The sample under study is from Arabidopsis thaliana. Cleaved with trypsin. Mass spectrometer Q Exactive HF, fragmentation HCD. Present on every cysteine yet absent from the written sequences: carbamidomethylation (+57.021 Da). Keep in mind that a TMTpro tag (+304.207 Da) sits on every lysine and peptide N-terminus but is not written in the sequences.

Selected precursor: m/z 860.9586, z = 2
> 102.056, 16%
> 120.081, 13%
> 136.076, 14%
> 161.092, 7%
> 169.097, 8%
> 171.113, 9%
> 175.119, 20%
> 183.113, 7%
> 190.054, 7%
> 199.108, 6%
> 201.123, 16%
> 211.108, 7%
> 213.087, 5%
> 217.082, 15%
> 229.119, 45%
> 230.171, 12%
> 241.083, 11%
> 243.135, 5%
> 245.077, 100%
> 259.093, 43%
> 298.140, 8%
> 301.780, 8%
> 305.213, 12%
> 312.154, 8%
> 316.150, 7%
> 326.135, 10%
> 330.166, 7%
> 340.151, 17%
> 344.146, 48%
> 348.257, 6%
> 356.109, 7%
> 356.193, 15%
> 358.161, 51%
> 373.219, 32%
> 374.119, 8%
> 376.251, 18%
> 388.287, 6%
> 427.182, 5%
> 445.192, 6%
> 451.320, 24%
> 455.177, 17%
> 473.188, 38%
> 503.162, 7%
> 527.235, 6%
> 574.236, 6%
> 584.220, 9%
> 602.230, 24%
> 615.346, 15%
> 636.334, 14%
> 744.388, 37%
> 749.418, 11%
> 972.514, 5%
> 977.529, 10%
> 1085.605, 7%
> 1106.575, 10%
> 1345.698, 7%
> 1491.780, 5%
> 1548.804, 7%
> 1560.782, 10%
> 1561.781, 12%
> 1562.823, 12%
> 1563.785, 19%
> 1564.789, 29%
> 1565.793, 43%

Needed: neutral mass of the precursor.
In daltons, 1719.903, from (m/z − 1.00728) × 2.

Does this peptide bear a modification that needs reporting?
The answer is no.

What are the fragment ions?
[(175.12, "y1+"), (373.22, "y3+"), (615.35, "y5+"), (744.39, "y6+"), (376.25, "b1+"), (636.33, "b3+"), (749.42, "b4+"), (977.53, "b6+"), (1106.58, "b7+"), (356.19, "y3-NH3+"), (348.26, "a1+"), (102.06, "imm(E)"), (305.21, "tag ion")]

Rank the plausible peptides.
AMELIDELEPTR, confident, 99%

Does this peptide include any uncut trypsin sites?
No missed sites.